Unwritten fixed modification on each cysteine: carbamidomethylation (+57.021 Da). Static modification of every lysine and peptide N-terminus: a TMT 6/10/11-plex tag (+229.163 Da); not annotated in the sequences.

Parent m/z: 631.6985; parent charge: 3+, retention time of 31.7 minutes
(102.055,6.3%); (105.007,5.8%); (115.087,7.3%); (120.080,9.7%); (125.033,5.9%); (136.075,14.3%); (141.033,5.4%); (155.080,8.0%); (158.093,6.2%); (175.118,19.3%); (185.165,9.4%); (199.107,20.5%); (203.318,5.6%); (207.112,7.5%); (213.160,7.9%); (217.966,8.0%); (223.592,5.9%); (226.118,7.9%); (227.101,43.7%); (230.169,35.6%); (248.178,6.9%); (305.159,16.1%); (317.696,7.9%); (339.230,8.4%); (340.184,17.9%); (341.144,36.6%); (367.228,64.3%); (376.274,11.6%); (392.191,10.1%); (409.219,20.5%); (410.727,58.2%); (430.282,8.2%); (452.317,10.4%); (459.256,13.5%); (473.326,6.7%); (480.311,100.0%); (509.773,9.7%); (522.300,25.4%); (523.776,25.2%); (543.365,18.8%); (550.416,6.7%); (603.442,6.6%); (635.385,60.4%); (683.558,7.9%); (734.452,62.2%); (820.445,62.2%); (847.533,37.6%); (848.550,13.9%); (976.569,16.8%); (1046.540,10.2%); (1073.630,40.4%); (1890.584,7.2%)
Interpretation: HLPGADPELVLLSFR
Estimated confidence: 0.99
Alternative assignments: nothing close
Modified residues: only the fixed ones
Elemental formula: C85[13C]4H142N21[15N]O23
Mass error: +0.7 ppm
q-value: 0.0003
Protein match: Selenoprotein M (SELENOM, A0A8V0ZNE9)
Location: 63-77
Neutral mass: 1892.074 Da
Order not shown by the fragments: P3-G4, A5-D6, S13-F14
Peaks accounted for: 175.118 y1 | 409.219 y3 | 522.300 y4 | 635.385 y5 | 734.452 y6 | 847.533 y7 | 976.569 y8 | 1073.630 y9 | 367.228 b1 | 480.311 b2 | 317.696 b4++ | 820.445 b6 | 410.727 b6++ | 459.256 b7++ | 1046.540 b8 | 523.776 b8++ | 158.093 y1-NH3 | 305.159 y2-NH3 | 392.191 y3-NH3 | 339.230 a1 | 452.317 a2 | 155.080 internal PG | 185.165 internal LV-CO | 199.107 internal PE-CO | 213.160 internal LV | 226.118 internal PGA | 227.101 internal PE | 340.184 internal PEL | 341.144 internal PGAD | 102.055 E immonium | 120.080 F immonium | 230.169 tag ion

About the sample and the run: The material is from Gallus gallus. Bursa ground in liquid nitrogen, TCA/acetone precipitation, SDS lysis, trypsin digestion, TMT labelling and pooling, high-pH reversed-phase fractionation into 6 fractions; nanoLC (EASY-nLC 1000) Q Exactive Plus DDA. Sample conditions: strain: specific-pathogen-free chicken; material: bursa of Fabricius; fraction: 8. Peptides were generated by digestion with trypsin. MS/MS on Q Exactive Plus, fragmentation by HCD.